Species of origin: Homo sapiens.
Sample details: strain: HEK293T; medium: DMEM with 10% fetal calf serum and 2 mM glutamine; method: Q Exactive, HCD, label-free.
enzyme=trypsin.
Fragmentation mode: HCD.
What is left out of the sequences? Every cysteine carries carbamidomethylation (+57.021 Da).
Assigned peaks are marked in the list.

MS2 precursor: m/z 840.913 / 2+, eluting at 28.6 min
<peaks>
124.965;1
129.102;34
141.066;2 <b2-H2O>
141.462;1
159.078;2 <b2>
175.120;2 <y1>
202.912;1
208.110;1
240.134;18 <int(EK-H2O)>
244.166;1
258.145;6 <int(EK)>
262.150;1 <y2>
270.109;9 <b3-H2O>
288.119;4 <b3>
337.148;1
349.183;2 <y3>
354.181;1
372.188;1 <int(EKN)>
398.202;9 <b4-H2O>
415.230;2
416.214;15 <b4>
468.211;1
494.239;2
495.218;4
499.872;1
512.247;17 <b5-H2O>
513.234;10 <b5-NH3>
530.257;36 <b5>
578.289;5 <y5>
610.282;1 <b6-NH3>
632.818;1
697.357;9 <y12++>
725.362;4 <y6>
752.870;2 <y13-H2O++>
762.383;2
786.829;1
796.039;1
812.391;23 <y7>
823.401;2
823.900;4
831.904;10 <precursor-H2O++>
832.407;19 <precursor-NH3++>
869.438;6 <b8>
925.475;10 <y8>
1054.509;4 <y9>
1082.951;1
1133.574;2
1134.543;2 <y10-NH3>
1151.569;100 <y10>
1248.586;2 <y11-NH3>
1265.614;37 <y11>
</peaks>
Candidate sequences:
#1 GTEKNPEISFTQSSR (prob. 0.99)
Matched intensity: 84%
Bond coverage: 12 of 14
Source protein: Histone-lysine N-methyltransferase SETD2 (SETD2, Q9BYW2)